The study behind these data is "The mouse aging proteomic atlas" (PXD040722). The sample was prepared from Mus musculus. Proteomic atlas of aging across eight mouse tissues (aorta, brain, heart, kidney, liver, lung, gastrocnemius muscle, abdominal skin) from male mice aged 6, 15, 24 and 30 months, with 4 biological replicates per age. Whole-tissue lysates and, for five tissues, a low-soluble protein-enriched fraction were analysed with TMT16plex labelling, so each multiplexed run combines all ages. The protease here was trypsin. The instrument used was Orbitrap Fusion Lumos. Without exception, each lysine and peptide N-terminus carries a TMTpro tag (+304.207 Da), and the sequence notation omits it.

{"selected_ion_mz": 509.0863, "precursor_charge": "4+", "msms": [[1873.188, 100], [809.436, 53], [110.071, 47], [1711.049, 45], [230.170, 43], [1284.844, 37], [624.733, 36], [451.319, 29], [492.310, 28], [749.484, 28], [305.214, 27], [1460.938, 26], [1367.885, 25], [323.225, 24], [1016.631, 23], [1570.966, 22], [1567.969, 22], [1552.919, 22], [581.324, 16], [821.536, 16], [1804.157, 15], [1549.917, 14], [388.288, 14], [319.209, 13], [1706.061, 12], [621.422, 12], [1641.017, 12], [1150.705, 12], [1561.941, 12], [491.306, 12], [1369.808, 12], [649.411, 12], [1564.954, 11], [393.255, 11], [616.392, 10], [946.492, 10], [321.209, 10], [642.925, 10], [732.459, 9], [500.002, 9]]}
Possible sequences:
  KKDQIGK, 95%
Modified residues: only the fixed ones
Chemical formula: C67[13C]28H165N15[15N]8O23
Calculated monoisotopic mass: 2032.3151 Da
Share of listed intensity explained: 17%
Cleavages seen: 3 of 6
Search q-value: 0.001
Protein match: Signal recognition particle subunit SRP72 (Srp72, F8VQC1)
Precursor neutral mass: 2032.316 Da
Stretches of unproven order: K1-D3, I5-G6
Fragment ions:
| m/z | ion |
|---|---|
| 305.214 | intact tag |
| 451.319 | y1 |
| 621.422 | y3 |
| 642.925 | b3++ |
| 732.459 | y4-NH3 |
| 749.484 | y4 |
| 1284.844 | b3 |